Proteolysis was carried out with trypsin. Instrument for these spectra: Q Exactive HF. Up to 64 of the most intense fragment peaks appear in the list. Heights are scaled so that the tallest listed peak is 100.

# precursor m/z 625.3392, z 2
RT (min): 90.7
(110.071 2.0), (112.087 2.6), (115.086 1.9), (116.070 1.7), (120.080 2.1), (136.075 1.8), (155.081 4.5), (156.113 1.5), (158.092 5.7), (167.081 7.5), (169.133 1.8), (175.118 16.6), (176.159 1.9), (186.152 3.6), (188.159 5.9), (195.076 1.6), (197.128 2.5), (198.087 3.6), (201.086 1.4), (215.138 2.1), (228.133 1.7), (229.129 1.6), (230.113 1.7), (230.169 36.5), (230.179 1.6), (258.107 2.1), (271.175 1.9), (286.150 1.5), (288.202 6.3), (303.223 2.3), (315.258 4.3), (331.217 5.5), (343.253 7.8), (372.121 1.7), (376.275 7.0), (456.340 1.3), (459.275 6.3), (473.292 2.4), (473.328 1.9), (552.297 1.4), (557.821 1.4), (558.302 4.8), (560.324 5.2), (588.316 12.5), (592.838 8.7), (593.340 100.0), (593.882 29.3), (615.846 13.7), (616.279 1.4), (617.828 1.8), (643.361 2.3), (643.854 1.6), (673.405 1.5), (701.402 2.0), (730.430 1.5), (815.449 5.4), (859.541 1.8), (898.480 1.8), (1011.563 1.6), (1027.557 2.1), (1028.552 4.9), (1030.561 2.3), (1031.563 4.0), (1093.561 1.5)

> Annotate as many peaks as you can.
mz,ion
175.118,y1
288.202,y2
331.217,b1
459.275,b2
588.316,b3
701.402,b4
815.449,b5
158.092,y1-17
271.175,y2-17
898.480,b6-64
1011.563,b7-64
303.223,a1
560.324,a3
673.405,a4
593.340,precursor-64^2
112.087,immonium R-17
230.169,tag ion

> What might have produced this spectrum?
[TMT6plex]-TQELNM[Oxidation]LR
Confidence: 0.99

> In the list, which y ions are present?
y1 and y2.

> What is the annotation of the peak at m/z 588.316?
The signal at m/z 588.316 is annotated b3: the first 3 residues (TQE), charge 1+.